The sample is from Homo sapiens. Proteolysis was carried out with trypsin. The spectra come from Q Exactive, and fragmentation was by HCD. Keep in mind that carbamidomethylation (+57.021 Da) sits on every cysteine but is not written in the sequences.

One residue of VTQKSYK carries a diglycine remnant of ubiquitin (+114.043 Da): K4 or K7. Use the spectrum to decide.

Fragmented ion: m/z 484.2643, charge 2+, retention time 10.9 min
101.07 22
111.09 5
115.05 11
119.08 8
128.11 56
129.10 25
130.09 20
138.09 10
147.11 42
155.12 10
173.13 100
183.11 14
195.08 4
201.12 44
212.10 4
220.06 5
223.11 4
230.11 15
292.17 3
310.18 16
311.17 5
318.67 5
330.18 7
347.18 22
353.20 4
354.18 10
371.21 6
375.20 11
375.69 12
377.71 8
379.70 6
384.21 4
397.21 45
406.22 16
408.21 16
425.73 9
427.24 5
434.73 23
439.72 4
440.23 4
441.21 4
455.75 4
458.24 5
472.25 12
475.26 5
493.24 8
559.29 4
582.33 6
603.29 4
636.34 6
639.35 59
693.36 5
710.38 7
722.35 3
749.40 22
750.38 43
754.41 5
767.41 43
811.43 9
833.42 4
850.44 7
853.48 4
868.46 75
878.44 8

The modification is placed on K4, which gives VTQK[GG]SYK. Ion evidence (y1 at 147.11, y2 at 310.18 and y3 at 397.21) fits K4, not K7.

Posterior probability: 99%
Identified fragments: 101.07 [imm Q]; 129.10 [y1-H2O]; 130.09 [y1-NH3]; 147.11 [y1]; 173.13 [a2]; 183.11 [b2-H2O]; 201.12 [b2]; 212.10 [TQ-H2O internal]; 230.11 [TQ internal]; 292.17 [y2-H2O]; 310.18 [y2]; 311.17 [b3-H2O]; 330.18 [K[GG]S internal]; 371.21 [QK[GG] internal]; 375.20 [y5-H2O²⁺]; 375.69 [y5-NH3²⁺]; 384.21 [y5²⁺]; 397.21 [y3]; 425.73 [y6-H2O²⁺]; 434.73 [y6²⁺]; 440.23 [QK[GG]S-H2O internal]; 458.24 [QK[GG]S internal]; 472.25 [TQK[GG] internal]; 475.26 [prec-H2O²⁺]; 493.24 [K[GG]SY internal]; 559.29 [TQK[GG]S internal]; 639.35 [y4]; 749.40 [y5-H2O]; 750.38 [y5-NH3]; 767.41 [y5]; 850.44 [y6-H2O]; 868.46 [y6]